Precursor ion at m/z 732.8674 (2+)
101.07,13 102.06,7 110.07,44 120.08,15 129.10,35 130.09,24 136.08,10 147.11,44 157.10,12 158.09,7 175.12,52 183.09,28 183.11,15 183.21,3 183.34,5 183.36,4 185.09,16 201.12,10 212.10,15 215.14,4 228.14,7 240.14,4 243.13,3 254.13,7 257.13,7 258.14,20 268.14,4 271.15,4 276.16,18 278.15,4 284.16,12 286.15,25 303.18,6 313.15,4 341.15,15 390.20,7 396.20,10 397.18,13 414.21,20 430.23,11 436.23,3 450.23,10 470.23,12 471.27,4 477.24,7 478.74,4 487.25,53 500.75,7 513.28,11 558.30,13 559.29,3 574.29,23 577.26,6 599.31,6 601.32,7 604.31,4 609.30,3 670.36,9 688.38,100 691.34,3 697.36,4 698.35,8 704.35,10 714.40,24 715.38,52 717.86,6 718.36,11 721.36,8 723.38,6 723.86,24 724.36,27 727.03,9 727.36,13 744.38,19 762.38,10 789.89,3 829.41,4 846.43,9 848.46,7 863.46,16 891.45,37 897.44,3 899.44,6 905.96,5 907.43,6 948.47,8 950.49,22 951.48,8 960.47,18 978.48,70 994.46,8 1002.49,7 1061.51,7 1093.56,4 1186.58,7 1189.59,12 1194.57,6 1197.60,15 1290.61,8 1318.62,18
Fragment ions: y1 = 147.11 | y2 = 276.16 | y3 = 390.20 | y4 = 487.25 | y5 = 574.29 | y6 = 721.36 | y7 = 907.43 | y8 = 994.46 | y10 = 1194.57 | b2 = 271.15 | b4 = 471.27 | b5 = 558.30 | b6 = 744.38 | b7 = 891.45 | b8 = 978.48 | b10 = 1189.59 | b11 = 1318.62 | y1-H2O = 129.10 | y1-NH3 = 130.09 | y2-H2O = 258.14 | y4-NH3 = 470.23 | b2-NH3 = 254.13 | b6-NH3 = 727.36 | b8-H2O = 960.47 | a7 = 863.46 | a8 = 950.49 | parent-H2O++ = 723.86 | parent-NH3++ = 724.36 | internal PNE = 341.15 | E immonium = 102.06 | F immonium = 120.08
Peptide candidates:
1) NRTVSWFSPNEK (near certain)
Mods: none
Calculated monoisotopic mass: 1463.7157 Da
Mass error: +3.1 ppm
Intensity explained: 43%
Bonds covered: 9 of 11
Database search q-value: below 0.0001
Taxon: Mus musculus
Observed mass: 1463.720 Da
Residues whose order the peaks leave open: N1-R2, T3-V4

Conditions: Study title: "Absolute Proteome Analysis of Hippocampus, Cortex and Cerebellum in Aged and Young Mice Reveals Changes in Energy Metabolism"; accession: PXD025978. Biological source: Mus musculus. Sample details: strain: C57BL/10J; extract: SDS lysate, MED FASP LysC and trypsin digest. enzyme=trypsin. Fragmentation by HCD; spectra measured on Q Exactive HF.